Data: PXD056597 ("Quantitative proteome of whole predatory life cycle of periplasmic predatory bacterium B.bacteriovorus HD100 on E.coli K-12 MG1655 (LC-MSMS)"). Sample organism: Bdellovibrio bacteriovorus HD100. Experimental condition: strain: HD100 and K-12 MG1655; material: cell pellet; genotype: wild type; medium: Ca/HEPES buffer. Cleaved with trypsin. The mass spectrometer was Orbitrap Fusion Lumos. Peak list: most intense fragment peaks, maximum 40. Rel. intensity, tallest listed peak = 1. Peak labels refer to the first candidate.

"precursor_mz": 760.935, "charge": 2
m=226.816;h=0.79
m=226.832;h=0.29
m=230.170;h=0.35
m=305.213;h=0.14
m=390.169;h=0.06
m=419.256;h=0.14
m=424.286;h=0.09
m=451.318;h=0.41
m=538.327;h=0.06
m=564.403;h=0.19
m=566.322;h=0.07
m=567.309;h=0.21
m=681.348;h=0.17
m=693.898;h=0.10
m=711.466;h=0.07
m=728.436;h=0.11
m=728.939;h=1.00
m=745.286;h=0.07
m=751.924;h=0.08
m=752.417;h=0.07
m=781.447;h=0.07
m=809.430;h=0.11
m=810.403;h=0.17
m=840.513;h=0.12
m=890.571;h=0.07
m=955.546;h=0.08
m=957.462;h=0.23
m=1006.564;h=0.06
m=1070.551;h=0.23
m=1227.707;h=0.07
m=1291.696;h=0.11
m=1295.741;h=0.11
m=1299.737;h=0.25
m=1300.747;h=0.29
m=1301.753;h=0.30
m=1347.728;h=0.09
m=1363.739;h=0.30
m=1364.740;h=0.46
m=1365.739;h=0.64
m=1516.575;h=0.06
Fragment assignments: {"y1 +K(+304.21)": 451.318, "y2 +L": 564.403, "y3 +F": 711.466, "y4 +E": 840.513, "y5 +D": 955.546, "b1 +(+304.21)-N": 419.256, "b2 +F": 566.322, "b3 +D": 681.348, "b4 +E": 810.403, "b5 +F": 957.462, "b6 +L": 1070.551, "a2": 538.327, "precursor-H2O^2": 751.924, "precursor-NH3^2": 752.417, "cleaved tag": 305.213}
Top candidate: (+304.21)-NFDEFLK(+304.21)
Reliability: 99%
Mods: a TMTpro tag on the N-terminus and a TMTpro tag on K7
Elemental formula: C59[13C]14H111N11[15N]4O19
Bond coverage: 6 of 6
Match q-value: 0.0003
Protein: Protein kinase domain-containing protein (Bd2345, Q6MKP3)
Residues: 79-85
Protein's organism: Bdellovibrio bacteriovorus
Residues whose order the peaks leave open: none